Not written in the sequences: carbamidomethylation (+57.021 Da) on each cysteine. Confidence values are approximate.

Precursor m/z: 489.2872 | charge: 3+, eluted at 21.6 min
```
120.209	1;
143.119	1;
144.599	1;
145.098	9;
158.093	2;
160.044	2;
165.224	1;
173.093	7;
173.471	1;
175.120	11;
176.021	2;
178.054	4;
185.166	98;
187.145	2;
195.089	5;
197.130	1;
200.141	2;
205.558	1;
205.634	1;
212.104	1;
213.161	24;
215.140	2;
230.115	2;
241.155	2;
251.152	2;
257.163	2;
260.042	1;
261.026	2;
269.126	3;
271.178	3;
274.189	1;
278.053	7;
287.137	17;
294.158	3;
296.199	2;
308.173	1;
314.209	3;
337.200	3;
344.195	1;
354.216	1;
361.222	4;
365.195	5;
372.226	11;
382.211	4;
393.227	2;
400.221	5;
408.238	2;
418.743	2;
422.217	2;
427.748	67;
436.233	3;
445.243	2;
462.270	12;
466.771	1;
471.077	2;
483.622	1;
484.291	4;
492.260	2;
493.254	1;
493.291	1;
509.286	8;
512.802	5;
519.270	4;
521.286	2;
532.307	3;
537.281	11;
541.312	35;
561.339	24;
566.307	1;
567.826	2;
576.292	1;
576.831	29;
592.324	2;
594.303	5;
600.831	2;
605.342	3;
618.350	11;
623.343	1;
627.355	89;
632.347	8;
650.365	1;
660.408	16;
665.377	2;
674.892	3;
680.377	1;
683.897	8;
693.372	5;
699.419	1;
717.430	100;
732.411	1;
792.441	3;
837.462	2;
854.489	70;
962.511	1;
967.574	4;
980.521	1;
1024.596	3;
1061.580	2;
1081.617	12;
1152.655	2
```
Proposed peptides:
1. VITAGGIHGVVTSVR, very strong
Modifications: none; Chemical formula: C64H112N20O19; Calculated mass: 1464.8413 Da; Precursor mass error: -1.0 ppm; Intensity explained: 83%; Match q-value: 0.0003; From protein: Sec translocon accessory complex subunit YajC (KsCSTR_05340, Q1Q040); Protein positions: 57-71; Measured neutral mass: 1464.840 Da
Peaks accounted for:
m/z 717.430: y(7)+
m/z 185.166: a(2)+
m/z 627.355: y(13)++
m/z 854.489: y(8)+
m/z 427.748: y(8)++
m/z 541.312: y(11)++
m/z 576.831: y(12)++
m/z 561.339: y(5)+
m/z 213.161: b(2)+
m/z 287.137: TAGG internal
m/z 660.408: y(6)+
m/z 462.270: y(4)+
m/z 1081.617: y(11)+
m/z 618.350: y(13)-H2O++
m/z 175.120: y(1)+
m/z 145.098: TA-CO internal
m/z 683.897: y(14)++
m/z 173.093: TA internal
m/z 512.802: y(10)++
m/z 365.195: GGIH internal
m/z 195.089: HG internal
m/z 361.222: y(3)+
m/z 967.574: y(9)+
m/z 484.291: y(9)++
m/z 1024.596: y(10)+
m/z 674.892: y(14)-H2O++
m/z 294.158: HGV internal
m/z 314.209: b(3)+
m/z 532.307: y(11)-H2O++
m/z 215.140: IT internal
m/z 230.115: TAG internal
m/z 187.145: IT-CO internal
m/z 418.743: y(8)-H2O++
m/z 837.462: y(8)-NH3+
m/z 1152.655: y(12)+
m/z 567.826: y(12)-H2O++
m/z 296.199: b(3)-H2O+
m/z 158.093: y(1)-NH3+
m/z 251.152: IH internal
m/z 257.163: y(2)-NH3+
m/z 393.227: HGVV internal
m/z 445.243: y(4)-NH3+
m/z 197.130: IT-H2O internal
m/z 308.173: GIH internal
m/z 344.195: y(3)-NH3+
m/z 274.189: y(2)+
m/z 699.419: y(7)-H2O+
m/z 212.104: TAG-H2O internal

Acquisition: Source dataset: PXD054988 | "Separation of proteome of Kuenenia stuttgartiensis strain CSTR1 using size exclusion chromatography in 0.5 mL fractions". The sample was sourced from Candidatus Kuenenia stuttgartensis. Conditions of this sample: run type: fraction series; strain: CSTR1; material: cell extract; extract: size exclusion fraction F3 (0.5 mL); fraction: F3. The digesting enzyme was trypsin. Tandem mass spectra were obtained on Orbitrap Fusion by means of HCD fragmentation.